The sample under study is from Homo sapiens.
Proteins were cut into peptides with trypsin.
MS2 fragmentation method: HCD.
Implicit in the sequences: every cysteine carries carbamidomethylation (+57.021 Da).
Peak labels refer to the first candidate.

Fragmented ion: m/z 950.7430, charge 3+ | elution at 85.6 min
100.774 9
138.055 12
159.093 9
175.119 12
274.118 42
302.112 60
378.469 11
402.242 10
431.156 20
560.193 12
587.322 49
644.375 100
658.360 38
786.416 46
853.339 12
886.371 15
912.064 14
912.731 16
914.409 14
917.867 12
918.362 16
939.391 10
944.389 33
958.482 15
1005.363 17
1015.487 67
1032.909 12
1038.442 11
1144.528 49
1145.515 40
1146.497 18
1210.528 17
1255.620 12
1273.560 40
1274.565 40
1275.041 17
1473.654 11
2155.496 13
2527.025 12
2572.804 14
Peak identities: 159.093 is imm W, 175.119 is y1, 274.118 is a2, 302.112 is b2, 402.242 is y3, 431.156 is b3, 560.193 is b4, 587.322 is y5, 658.360 is y6, 786.416 is y7, 853.339 is b14++, 912.064 is y24+++, 914.409 is y17-NH3++, 917.867 is b15++, 918.362 is b15++ isotope, 944.389 is p-H2O+++, 958.482 is y9, 1005.363 is b8, 1015.487 is y10, 1144.528 is y11, 1145.515 is y21++, 1273.560 is y12, 1274.565 is y23++, 1473.654 is y14
Peptide matches:
  DWEESKDDQKDAEEEGGDQAGQNIR at M+1 [high]
Modifications: none; Elemental formula: C114H173N35O51; Monoisotopic mass: 2848.2020 Da; Matched intensity: 69%; Cleavages seen: 15 of 24; Protein: Pre-mRNA-splicing factor ATP-dependent RNA helicase PRP16 (DHX38, Q92620); Taxon: Homo sapiens; Measured neutral mass: 2849.207 Da (M+1 peak); Stretches of unproven order: S5-D8, Q9-D11, A12-E13, G17-D18, G21-Q22, N23-I24